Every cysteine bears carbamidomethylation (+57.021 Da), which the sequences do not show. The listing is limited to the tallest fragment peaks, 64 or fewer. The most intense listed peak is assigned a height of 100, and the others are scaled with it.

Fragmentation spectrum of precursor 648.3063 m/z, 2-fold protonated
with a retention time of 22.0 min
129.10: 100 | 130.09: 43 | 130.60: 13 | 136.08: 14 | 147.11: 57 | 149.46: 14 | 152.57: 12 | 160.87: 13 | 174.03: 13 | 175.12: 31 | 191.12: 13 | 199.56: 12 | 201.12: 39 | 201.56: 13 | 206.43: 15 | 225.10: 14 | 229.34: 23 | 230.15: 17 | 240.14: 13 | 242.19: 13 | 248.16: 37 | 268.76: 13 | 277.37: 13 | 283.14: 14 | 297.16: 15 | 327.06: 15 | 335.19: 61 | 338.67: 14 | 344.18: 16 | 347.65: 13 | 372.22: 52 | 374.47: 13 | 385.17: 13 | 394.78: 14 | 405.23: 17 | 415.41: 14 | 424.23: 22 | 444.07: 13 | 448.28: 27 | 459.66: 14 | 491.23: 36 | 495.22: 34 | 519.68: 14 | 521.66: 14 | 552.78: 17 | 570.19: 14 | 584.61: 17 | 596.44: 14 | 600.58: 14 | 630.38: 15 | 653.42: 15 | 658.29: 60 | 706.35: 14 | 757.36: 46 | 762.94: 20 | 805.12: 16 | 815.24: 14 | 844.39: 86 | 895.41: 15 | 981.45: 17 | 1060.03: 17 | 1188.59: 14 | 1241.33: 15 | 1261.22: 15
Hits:
  VTNHSVYCSTK - secure, 99%
Chemical formula: C54H86N16O19S | Monoisotopic mass: 1294.5976 Da | Backbone bonds with an ion: 9 of 10 | Protein match: L-xylulose reductase (DCXR, Q7Z4W1) | Location: 143-153 | Order not shown by the fragments: V1-T2
Peak identities: 147.11 (y(1)), 248.16 (y(2)), 335.19 (y(3)), 495.22 (y(4)), 658.29 (y(5)), 757.36 (y(6)), 844.39 (y(7)), 981.45 (y(8)), 491.23 (y(8)++), 201.12 (b(2)), 129.10 (y(1)-H2O), 130.09 (y(1)-NH3), 230.15 (y(2)-H2O), 297.16 (b(3)-H2O), 136.08 (imm Y)

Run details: organism=Homo sapiens. Sample conditions: clinical group: histologically normal; time: fetal; material: liver; extract: basic reversed-phase peptide fractionation; method: basic reversed-phase fractionation, LTQ Orbitrap Elite; fraction: 12. The experiment used HCD for fragmentation.